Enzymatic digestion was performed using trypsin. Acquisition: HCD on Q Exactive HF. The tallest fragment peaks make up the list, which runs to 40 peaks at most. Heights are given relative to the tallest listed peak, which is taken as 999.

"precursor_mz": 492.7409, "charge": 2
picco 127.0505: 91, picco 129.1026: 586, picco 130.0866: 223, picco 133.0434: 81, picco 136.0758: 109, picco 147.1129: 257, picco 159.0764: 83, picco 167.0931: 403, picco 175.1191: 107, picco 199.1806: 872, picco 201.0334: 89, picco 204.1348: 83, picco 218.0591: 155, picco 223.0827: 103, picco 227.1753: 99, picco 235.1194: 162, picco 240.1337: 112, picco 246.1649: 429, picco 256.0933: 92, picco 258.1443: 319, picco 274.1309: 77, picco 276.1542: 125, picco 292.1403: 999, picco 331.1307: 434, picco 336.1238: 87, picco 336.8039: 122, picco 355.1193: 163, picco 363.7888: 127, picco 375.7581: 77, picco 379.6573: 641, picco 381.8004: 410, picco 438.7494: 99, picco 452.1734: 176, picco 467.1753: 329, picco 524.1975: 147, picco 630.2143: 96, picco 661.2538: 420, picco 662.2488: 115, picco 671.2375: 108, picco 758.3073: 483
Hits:
  IIPH[Carbamidomethyl]C[Carbamidomethyl]C[Carbamidomethyl]K: 70%
  none of these: 30%
Ions assigned:
147.11: y1
467.18: y3
661.25: y4
331.13: y4++
758.31: y5
379.66: y5++
227.18: b2
129.10: y1-H2O
130.09: y1-NH3
199.18: a2
452.17: int PH[Carbamidomethyl]C[Carbamidomethyl]
133.04: Imm-C(cam)